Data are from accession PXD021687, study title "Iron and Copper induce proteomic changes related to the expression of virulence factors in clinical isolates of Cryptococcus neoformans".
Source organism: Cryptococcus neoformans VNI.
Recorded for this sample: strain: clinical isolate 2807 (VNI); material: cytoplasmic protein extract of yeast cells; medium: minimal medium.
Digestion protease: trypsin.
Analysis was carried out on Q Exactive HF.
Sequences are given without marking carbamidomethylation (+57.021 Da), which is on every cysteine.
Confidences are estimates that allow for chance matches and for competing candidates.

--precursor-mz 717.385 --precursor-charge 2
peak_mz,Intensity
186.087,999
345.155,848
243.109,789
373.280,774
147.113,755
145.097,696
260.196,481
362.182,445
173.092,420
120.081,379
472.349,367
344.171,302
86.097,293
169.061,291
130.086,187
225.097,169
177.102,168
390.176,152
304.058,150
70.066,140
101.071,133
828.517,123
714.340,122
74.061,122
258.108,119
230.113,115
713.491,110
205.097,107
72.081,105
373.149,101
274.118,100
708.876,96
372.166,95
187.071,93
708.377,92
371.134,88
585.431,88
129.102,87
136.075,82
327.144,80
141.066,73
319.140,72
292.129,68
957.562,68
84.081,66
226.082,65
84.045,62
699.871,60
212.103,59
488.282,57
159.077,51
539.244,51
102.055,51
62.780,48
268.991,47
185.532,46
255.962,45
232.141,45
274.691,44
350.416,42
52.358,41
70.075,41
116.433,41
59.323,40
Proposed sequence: ANGFSEDQIVLLK, probability 99%
Mods: none; Formula: C64H104N16O21; Theoretical neutral mass: 1432.7562 Da; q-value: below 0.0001; Observed mass: 1432.755 Da; Order not shown by the fragments: A1-N2
Assignments: 72.081 [imm(V)] | 84.045 [imm(E-H2O)] | 84.081 [imm(K-NH3)] | 86.097 [imm(L/I)] | 101.071 [imm(Q)] | 102.055 [imm(E)] | 120.081 [imm(F)] | 129.102 [y1-H2O] | 130.086 [y1-NH3] | 147.113 [y1] | 169.061 [b2-NH3] | 177.102 [int GF-CO] | 186.087 [b2] | 205.097 [int GF] | 225.097 [b3-H2O] | 226.082 [b3-NH3] | 243.109 [b3] | 260.196 [y2] | 274.118 [int GFS-H2O] | 292.129 [int GFS] | 319.140 [int NGF] | 362.182 [a4] | 372.166 [b4-H2O] | 373.149 [b4-NH3] | 373.280 [y3] | 390.176 [b4] | 472.349 [y4] | 585.431 [y5] | 708.377 [precursor-H2O²⁺] | 708.876 [precursor-NH3²⁺] | 713.491 [y6] | 828.517 [y7] | 957.562 [y8]